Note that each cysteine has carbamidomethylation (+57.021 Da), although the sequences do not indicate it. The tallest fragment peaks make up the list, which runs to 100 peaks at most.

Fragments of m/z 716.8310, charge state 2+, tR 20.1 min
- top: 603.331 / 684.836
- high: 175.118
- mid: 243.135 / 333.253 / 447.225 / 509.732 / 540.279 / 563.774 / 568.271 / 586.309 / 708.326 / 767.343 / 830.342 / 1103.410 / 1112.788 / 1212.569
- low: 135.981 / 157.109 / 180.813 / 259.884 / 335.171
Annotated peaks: 175.118: y1, 603.331: y5, 243.135: b2, 568.271: b5, 830.342: b7, 157.109: y1-H2O, 586.309: y5-NH3, 540.279: a5, 684.836: p-CH4SO(2+), 708.326: p-NH3(2+)
Putative peptide: IETSHM[Oxidation]DGTNRR (good)
Elemental formula: C55H93N21O22S | Theoretical neutral mass: 1431.6525 Da | Mass error: -3.5 ppm | Bonds covered: 4 of 11 | Neutral mass: 1431.647 Da | Residues the ladder does not order: I1-E2, T3-H5, M6-D7, G8-R11

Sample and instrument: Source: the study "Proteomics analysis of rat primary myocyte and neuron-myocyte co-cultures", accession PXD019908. Sample source (organism): Rattus norvegicus. Protease: trypsin. The spectra were recorded on Q Exactive.